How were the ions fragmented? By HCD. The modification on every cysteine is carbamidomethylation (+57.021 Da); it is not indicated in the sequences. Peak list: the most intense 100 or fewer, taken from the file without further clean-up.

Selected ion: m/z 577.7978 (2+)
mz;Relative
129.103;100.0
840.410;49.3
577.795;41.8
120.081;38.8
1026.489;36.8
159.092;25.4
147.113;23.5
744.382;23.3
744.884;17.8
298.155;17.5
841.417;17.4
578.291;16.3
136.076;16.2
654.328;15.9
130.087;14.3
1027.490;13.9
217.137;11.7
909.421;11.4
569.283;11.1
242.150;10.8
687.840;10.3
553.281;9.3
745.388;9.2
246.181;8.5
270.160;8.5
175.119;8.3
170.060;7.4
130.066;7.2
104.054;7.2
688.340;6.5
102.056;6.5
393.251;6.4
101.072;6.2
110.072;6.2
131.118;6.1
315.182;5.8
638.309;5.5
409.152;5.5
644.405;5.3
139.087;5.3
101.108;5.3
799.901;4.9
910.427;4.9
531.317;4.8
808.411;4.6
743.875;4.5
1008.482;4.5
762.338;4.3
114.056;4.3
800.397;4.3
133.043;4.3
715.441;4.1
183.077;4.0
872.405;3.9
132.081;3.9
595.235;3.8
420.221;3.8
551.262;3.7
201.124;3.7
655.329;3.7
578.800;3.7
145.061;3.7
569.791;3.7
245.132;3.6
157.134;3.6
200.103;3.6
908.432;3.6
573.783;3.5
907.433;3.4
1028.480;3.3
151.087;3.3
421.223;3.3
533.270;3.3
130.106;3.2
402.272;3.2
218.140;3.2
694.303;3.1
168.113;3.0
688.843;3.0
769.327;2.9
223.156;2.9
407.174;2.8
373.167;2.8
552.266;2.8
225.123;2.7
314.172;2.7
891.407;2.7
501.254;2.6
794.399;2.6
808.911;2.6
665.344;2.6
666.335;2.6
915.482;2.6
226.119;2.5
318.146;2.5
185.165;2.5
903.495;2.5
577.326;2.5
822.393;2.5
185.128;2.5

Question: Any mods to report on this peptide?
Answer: No, none.

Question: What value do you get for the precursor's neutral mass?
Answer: 1153.581 Da, calculated as (m/z − 1.00728) × 2.

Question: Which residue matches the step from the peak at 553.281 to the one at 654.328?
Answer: The spacing comes out at 101.047. That corresponds to threonine (T), residue mass 101.048.

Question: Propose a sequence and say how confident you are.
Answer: {"KWWTCFVK": 0.99}

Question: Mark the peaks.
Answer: 147.113 -> y1; 246.181 -> y2; 393.251 -> y3; 553.281 -> y4; 654.328 -> y5; 840.410 -> y6; 1026.489 -> y7; 315.182 -> b2; 762.338 -> b5; 1008.482 -> b7; 129.103 -> y1-H2O; 130.087 -> y1-NH3; 822.393 -> y6-H2O; 298.155 -> b2-NH3; 891.407 -> b6-H2O; 101.108 -> a1; 569.283 -> precursor-NH3++; 577.795 -> precursor++; 373.167 -> int. WW; 407.174 -> int. CFV; 409.152 -> int. TCF; 595.235 -> int. WTCF; 120.081 -> imm F; 133.043 -> imm C(cam); 159.092 -> imm W; 130.106 -> y1-H2O 13C; 578.291 -> precursor++ 13C; 655.329 -> y5 13C; 841.417 -> y6 13C; 1027.490 -> y7 13C

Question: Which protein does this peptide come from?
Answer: Actin-related protein 2/3 complex subunit 3 (ARPC3, O15145), residues 158 to 165.

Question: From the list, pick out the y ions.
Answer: y1, y2, y3, y4, y5, y6 and y7.

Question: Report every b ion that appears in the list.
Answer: b2, b5 and b7.